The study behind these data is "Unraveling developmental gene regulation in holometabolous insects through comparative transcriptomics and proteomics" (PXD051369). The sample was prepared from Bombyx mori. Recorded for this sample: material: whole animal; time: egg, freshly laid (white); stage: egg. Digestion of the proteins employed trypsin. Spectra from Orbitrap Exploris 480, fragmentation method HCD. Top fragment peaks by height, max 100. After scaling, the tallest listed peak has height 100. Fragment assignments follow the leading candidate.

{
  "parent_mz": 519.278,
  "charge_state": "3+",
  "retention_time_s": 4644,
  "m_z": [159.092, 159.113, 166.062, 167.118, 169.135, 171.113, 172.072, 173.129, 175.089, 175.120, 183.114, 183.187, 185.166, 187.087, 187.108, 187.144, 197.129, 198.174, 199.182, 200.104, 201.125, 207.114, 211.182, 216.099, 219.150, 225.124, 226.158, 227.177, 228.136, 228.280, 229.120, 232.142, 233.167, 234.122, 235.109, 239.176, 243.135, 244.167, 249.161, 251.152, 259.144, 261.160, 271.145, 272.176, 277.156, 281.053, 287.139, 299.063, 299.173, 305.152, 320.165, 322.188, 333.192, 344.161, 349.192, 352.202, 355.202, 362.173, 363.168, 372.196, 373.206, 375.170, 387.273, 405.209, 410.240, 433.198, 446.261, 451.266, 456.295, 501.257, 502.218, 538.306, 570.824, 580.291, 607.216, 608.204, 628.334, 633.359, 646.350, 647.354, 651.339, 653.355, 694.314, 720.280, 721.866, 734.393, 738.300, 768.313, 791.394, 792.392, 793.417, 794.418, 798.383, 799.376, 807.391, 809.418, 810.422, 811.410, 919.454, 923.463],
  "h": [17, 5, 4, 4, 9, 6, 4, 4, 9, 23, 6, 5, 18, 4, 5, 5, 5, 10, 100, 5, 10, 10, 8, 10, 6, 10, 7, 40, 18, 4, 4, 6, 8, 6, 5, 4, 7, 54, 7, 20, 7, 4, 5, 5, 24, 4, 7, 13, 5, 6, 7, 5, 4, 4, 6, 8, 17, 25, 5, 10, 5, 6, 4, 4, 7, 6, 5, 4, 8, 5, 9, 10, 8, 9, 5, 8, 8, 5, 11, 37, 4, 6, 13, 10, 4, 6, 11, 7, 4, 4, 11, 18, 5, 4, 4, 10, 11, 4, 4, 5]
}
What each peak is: 244.167 = y2, 373.206 = y3, 187.108 = y3++, 633.359 = y5, 919.454 = y8, 721.866 = y13++, 251.152 = b2, 352.202 = b3, 451.266 = b4, 538.306 = b5, 809.418 = b8, 405.209 = b8++, 923.463 = b9, 226.158 = y2-H2O, 355.202 = y3-H2O, 501.257 = y9-NH3++, 734.393 = b7-H2O, 791.394 = b8-H2O, 792.392 = b8-H2O isotope
Ranked matches:
#1 IHTVSVDGNLFEPK	99%
Elemental formula: C70H110N18O22; Explained intensity: 19%; Bonds covered: 10 of 13; Protein: Leucine-rich repeat-containing protein 57 (101741815, A0A8R1WIS6); Position in protein: 202-215; Organism: Bombyx mori; Residues whose order the peaks leave open: D7-G8, L10-F11, P13-K14